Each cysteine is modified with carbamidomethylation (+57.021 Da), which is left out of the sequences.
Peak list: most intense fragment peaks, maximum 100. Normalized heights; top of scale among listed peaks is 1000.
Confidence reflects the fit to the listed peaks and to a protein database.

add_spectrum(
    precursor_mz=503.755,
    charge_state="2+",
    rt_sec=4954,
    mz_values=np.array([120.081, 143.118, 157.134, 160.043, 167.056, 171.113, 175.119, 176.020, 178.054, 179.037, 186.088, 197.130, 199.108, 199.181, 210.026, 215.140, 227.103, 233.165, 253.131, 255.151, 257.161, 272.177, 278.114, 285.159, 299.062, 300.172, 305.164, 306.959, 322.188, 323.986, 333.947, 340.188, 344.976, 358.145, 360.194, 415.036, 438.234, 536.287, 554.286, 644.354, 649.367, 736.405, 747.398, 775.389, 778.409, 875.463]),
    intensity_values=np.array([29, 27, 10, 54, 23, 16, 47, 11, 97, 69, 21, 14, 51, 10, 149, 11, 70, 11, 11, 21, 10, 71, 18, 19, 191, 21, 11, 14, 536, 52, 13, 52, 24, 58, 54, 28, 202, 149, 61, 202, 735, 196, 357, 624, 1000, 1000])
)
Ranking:
1. MPELVDFR, probability 0.99
Elemental formula: C45H71N11O13S | Calculated monoisotopic mass: 1005.4954 Da | Intensity explained: 62% | Bonds covered: 6 of 7 | Protein match: Long-chain-fatty-acid--CoA ligase 1 (ACSL1, P33121) | Location: 12-19 | Taxon: Homo sapiens | Observed mass: 1005.495 Da
Peak annotations:
  120.081 immonium F
  175.119 y1
  199.108 internal PE-CO
  227.103 internal PE
  305.164 y2-NH3
  322.188 y2
  340.188 internal PEL
  358.145 b3
  438.234 y7(2+)
  536.287 y4
  554.286 internal PELVD
  649.367 y5
  778.409 y6
  875.463 y7

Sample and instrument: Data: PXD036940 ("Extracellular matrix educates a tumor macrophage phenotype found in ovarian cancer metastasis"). Sample species: Homo sapiens. Proteins were digested with trypsin. The instrument used was Q Exactive.